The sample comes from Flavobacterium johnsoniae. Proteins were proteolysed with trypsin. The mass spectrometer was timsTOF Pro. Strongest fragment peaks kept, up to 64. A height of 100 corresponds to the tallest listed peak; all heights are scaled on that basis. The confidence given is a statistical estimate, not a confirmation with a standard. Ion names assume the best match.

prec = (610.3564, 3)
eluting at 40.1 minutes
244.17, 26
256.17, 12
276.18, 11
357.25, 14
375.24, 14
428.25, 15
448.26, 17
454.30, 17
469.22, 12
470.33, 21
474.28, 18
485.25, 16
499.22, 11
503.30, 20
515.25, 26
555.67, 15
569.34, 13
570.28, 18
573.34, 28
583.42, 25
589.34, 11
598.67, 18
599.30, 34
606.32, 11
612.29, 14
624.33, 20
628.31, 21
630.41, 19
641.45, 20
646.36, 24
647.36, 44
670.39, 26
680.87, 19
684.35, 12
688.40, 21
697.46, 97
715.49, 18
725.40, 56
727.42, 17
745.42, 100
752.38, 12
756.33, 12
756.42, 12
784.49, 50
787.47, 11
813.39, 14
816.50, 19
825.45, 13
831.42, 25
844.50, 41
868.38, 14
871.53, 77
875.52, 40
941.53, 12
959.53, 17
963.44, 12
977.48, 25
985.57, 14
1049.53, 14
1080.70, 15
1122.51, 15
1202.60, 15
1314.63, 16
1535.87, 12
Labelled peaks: 244.17 [y2] | 357.25 [y3] | 375.24 [b3] | 470.33 [y4] | 583.42 [y5] | 670.39 [b6-18] | 688.40 [b6] | 697.46 [y7] | 727.42 [b7-18] | 745.42 [b7] | 784.49 [y8] | 816.50 [a8] | 844.50 [b8] | 871.53 [y9] | 985.57 [y10] | 1535.87 [y16-18]
Sequence: FKVVVDGVNSSGGIIIPK - very strong, 99%
Modified residues: none
Chemical formula: C84H141N21O24
Monoisotopic mass: 1828.0458 Da
Precursor error: +0.8 ppm
Share of listed intensity explained: 39%
Cleavages seen: 11 of 17
Residues whose order the peaks leave open: F1-V3, V4-D6, P17-K18